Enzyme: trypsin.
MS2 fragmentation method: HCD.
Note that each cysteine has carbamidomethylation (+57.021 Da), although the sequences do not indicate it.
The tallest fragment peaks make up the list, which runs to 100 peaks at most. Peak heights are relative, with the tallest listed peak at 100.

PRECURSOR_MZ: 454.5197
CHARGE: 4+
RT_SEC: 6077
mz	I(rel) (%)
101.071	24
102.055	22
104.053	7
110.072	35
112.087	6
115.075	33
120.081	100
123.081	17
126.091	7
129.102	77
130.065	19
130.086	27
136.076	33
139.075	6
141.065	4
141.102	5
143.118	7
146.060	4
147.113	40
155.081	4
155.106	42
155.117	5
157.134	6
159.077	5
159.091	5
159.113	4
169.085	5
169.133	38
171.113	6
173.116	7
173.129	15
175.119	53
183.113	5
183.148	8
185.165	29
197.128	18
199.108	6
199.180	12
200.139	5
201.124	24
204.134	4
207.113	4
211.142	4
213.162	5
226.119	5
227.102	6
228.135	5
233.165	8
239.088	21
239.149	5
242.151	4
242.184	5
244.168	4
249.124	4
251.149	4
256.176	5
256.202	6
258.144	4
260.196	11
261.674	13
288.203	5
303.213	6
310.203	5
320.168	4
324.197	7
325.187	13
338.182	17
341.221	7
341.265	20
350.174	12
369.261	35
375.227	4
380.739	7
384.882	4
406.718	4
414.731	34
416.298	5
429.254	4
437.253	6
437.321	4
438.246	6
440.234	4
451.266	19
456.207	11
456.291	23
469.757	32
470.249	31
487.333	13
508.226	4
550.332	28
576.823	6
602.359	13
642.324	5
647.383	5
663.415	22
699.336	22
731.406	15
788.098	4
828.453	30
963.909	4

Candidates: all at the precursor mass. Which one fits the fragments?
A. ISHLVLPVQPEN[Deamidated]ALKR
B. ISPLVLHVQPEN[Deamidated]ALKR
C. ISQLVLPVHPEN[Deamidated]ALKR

Candidate A. Matched b and y ions: 17 for A, 11 for B and 10 for C.

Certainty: 0.99
Fragment assignments:
m/z 175.12: y1
m/z 303.21: y2
m/z 416.30: y3
m/z 487.33: y4
m/z 244.17: y4^2
m/z 602.36: y5
m/z 731.41: y6
m/z 828.45: y7
m/z 414.73: y7^2
m/z 576.82: y10^2
m/z 384.88: y10^3
m/z 201.12: b2
m/z 338.18: b3
m/z 451.27: b4
m/z 550.33: b5
m/z 663.42: b6
m/z 380.74: b7^2
m/z 200.14: y3-NH3^2
m/z 469.76: y8-H2O^2
m/z 470.25: y8-NH3^2
m/z 183.11: b2-H2O
m/z 320.17: b3-H2O
m/z 173.13: a2
m/z 325.19: internal PVQ
m/z 101.07: imm Q
m/z 102.06: imm E
m/z 110.07: imm H
m/z 112.09: imm R-NH3